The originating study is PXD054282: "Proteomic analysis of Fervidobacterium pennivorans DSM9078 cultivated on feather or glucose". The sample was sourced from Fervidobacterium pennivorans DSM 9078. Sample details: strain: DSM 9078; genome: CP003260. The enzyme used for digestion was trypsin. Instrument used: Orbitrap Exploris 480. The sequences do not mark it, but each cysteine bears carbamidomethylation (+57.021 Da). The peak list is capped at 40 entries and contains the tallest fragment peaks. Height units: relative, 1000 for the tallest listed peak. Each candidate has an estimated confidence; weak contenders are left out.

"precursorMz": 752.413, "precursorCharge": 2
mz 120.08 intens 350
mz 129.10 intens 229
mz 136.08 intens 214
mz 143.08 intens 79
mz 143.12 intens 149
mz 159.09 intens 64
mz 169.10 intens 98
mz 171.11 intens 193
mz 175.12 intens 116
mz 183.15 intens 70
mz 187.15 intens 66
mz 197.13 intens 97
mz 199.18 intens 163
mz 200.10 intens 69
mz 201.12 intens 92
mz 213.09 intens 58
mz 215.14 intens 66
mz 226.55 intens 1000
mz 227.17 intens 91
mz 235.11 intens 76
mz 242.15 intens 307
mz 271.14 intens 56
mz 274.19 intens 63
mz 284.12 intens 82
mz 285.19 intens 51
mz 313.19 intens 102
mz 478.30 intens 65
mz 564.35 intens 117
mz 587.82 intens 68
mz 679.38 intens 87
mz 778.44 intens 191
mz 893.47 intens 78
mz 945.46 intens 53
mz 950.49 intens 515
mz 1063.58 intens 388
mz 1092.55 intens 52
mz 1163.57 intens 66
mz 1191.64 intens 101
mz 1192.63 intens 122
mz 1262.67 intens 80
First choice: GLAAQLGDVDYLLR
Match confidence: almost certain, 99%
Could also be: none in contention
Modifications: none
Share of listed intensity explained: 55%
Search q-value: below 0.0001
Organism: Fervidobacterium pennivorans
Specificity: one end was not made by the enzyme
Assignments:
mz 120.08 intens 350 "unassigned"
mz 129.10 intens 229 "unassigned"
mz 136.08 intens 214 "imm(Y)"
mz 143.08 intens 79 "int AA"
mz 143.12 intens 149 "a_2"
mz 159.09 intens 64 "unassigned"
mz 169.10 intens 98 "unassigned"
mz 171.11 intens 193 "b_2"
mz 175.12 intens 116 "y_1"
mz 183.15 intens 70 "unassigned"
mz 187.15 intens 66 "unassigned"
mz 197.13 intens 97 "unassigned"
mz 199.18 intens 163 "int LL-CO"
mz 200.10 intens 69 "int AQ"
mz 201.12 intens 92 "unassigned"
mz 213.09 intens 58 "unassigned"
mz 215.14 intens 66 "unassigned"
mz 226.55 intens 1000 "unassigned"
mz 227.17 intens 91 "int LL"
mz 235.11 intens 76 "unassigned"
mz 242.15 intens 307 "b_3"
mz 271.14 intens 56 "int AAQ"
mz 274.19 intens 63 "unassigned"
mz 284.12 intens 82 "unassigned"
mz 285.19 intens 51 "a_4"
mz 313.19 intens 102 "b_4"
mz 478.30 intens 65 "unassigned"
mz 564.35 intens 117 "y_4"
mz 587.82 intens 68 "unassigned"
mz 679.38 intens 87 "y_5"
mz 778.44 intens 191 "y_6"
mz 893.47 intens 78 "y_7"
mz 945.46 intens 53 "unassigned"
mz 950.49 intens 515 "y_8"
mz 1063.58 intens 388 "y_9"
mz 1092.55 intens 52 "unassigned"
mz 1163.57 intens 66 "unassigned"
mz 1191.64 intens 101 "y_10"
mz 1192.63 intens 122 "y_10 iso1"
mz 1262.67 intens 80 "y_11"